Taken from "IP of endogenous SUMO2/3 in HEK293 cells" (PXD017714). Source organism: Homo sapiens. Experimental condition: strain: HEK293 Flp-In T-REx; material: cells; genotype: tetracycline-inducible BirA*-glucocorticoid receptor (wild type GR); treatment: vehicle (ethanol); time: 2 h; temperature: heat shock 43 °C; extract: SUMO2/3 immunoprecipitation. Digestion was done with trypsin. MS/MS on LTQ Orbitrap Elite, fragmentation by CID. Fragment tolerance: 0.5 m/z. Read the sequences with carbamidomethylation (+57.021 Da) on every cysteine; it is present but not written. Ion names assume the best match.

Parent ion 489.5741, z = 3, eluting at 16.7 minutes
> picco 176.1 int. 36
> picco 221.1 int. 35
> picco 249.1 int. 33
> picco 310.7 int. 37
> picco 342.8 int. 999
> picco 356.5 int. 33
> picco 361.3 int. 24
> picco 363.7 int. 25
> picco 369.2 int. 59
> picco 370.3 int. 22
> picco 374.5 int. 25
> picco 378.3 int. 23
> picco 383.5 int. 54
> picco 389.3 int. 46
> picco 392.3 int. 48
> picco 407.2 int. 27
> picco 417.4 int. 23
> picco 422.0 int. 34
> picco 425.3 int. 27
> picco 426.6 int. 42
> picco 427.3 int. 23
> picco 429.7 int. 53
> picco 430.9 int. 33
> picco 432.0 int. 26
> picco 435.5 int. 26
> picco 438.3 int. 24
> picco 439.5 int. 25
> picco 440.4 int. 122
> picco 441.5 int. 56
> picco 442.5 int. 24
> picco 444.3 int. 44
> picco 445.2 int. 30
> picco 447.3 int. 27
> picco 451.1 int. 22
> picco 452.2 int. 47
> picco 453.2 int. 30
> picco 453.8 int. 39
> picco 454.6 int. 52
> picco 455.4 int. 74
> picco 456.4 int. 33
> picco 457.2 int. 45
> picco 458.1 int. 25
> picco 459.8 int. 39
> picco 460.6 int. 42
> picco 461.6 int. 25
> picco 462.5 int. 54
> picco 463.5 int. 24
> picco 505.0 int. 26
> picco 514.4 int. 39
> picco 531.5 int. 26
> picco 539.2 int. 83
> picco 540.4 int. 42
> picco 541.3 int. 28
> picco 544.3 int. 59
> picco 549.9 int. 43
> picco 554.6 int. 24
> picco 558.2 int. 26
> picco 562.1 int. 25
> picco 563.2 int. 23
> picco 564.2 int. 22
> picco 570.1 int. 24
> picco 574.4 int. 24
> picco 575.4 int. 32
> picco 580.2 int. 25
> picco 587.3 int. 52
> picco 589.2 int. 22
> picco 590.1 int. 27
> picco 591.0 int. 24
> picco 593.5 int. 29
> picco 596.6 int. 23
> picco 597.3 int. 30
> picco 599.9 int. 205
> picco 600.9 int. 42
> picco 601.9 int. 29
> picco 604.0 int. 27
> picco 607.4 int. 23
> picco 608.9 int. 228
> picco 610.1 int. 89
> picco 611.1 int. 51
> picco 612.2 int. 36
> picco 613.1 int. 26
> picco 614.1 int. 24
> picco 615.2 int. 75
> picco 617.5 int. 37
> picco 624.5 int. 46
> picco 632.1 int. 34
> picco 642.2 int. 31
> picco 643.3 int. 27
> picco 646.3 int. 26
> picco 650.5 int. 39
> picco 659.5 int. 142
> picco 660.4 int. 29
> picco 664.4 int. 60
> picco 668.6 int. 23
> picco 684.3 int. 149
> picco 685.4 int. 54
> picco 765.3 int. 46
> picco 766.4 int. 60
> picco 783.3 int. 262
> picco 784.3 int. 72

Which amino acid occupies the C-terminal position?
Arginine, symbol R.

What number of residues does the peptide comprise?
The peptide is 15 residues long.

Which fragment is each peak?
mz,ion
440.4,y4+
684.3,y6+
342.8,y6++
457.2,b5+
558.2,b6+
783.3,b9+
784.3,b9+ iso1

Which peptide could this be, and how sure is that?
  PGTNSTGPAPM(ox)APPR | very strong, 99%